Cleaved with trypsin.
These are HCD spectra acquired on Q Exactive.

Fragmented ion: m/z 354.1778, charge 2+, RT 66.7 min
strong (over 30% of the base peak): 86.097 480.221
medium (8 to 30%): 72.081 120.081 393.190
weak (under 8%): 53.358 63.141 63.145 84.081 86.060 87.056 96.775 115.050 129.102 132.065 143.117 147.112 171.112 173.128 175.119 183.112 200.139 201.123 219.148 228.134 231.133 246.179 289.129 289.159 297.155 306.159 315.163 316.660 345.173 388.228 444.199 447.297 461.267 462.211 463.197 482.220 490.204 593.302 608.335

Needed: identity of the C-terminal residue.
Arginine, symbol R.

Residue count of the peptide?
Residue count: 7.

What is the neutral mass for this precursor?
By the relation M = (m/z − 1.00728) × 2, M is 706.341 Da.

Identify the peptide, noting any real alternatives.
1) GGLSSMR	99%

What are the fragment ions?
[(86.097, "imm L/I"), (87.056, "a2"), (115.050, "b2"), (143.117, "int(GL-CO)"), (171.112, "int(GL)"), (173.128, "int(LS-CO)"), (175.119, "y1"), (183.112, "int(LS-H2O)"), (200.139, "a3"), (201.123, "int(LS)"), (228.134, "b3"), (289.129, "y2-NH3"), (297.155, "y5++"), (306.159, "y2"), (315.163, "b4"), (316.660, "y6-H2O++"), (345.173, "precursor-H2O++"), (393.190, "y3"), (462.211, "y4-H2O"), (463.197, "y4-NH3"), (480.221, "y4"), (593.302, "y5")]